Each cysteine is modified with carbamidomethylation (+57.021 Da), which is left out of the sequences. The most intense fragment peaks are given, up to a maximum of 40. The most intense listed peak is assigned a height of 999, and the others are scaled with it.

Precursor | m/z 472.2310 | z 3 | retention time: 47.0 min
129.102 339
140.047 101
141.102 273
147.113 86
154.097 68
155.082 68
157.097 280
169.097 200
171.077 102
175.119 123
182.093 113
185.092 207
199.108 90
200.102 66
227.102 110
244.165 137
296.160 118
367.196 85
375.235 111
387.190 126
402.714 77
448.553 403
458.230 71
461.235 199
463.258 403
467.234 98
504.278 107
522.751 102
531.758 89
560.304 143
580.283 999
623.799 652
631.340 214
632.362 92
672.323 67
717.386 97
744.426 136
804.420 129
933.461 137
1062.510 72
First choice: APSPEEGDKESLR 99%
Monoisotopic mass: 1413.6736 Da; Error: -1.7 ppm; Backbone bonds with an ion: 9 of 12; Taxon: Nematostella vectensis; Observed mass: 1413.671 Da; Residues the ladder does not order: G7-K9, S11-L12
What each peak is: 141.10 (a2), 157.10 (internal PS-CO), 169.10 (b2), 175.12 (y1), 185.09 (internal PS), 199.11 (internal PE-CO), 227.10 (internal PE), 375.24 (y3), 387.19 (y10^3), 402.71 (y7^2), 448.55 (y12^3), 458.23 (y8-H2O^2), 467.23 (y8^2), 504.28 (y4), 522.75 (y9-H2O^2), 531.76 (y9^2), 580.28 (y10^2), 623.80 (y11^2), 672.32 (y12^2), 804.42 (y7), 933.46 (y8), 1062.51 (y9)

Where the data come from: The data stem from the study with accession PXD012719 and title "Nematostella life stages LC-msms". Sampled organism(s): Nematostella vectensis. The proteins underwent trypsin digestion. Instrument: Q Exactive; fragmentation: HCD.